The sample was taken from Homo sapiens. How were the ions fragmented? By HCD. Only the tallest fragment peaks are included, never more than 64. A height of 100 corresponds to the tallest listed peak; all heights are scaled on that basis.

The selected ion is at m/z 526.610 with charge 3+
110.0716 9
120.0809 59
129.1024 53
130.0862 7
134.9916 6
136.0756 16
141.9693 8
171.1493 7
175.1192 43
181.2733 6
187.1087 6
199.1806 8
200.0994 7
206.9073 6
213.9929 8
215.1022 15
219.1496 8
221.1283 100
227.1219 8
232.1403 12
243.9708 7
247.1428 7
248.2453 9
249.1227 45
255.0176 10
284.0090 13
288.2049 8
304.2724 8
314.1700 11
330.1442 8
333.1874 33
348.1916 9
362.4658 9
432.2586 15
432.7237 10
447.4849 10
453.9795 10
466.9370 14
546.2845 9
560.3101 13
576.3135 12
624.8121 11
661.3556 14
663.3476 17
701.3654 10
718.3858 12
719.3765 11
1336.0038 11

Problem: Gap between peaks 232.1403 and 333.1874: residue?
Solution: Observed difference: 101.0471. Matching residue: threonine (T). Residue mass: 101.0477.

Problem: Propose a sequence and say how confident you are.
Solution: TFVVDVAQGTQVTGR, 90%

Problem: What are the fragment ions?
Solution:
- F immonium, 120.0809
- y1, 175.1192
- internal VD-CO, 187.1087
- internal VD, 215.1022
- internal FV-CO, 219.1496
- a2, 221.1283
- y2, 232.1403
- internal FV, 247.1428
- b2, 249.1227
- internal VVD, 314.1700
- y3, 333.1874
- b3, 348.1916
- y4, 432.2586
- y5, 560.3101
- b6, 661.3556
- y7-NH3, 701.3654
- y7, 718.3858